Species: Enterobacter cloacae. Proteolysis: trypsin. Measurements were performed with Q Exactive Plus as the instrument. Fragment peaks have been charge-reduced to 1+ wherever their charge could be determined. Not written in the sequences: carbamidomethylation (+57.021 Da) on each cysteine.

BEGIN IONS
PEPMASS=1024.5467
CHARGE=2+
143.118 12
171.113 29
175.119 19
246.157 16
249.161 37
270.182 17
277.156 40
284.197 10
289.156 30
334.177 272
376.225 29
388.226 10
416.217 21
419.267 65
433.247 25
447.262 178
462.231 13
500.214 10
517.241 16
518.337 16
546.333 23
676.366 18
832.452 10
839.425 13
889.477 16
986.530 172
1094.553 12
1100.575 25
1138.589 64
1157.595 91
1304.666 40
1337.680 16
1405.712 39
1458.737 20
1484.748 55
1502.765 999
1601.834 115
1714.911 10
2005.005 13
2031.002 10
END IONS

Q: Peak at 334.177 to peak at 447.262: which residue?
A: That is a gap of 113.085, so it matches leucine or isoleucine (L/I) (residue mass 113.084).

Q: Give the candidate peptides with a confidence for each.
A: AVYIVPTFGNPGGVTLSEAR, probability 0.99

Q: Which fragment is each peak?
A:
y1	175.119
y2	246.157
y4	462.231
y6	676.366
y8	832.452
y9	889.477
y10	986.530
y11	1100.575
y12	1157.595
y13	1304.666
y14	1405.712
y15	1502.765
y16	1601.834
y17	1714.911
b2	171.113
b3	334.177
b4	447.262
b5	546.333
y15-H2O	1484.748
a2	143.118
a4	419.267
a5	518.337
internal YI-CO	249.161
internal YI	277.156
internal VYI	376.225
internal PTFGN	517.241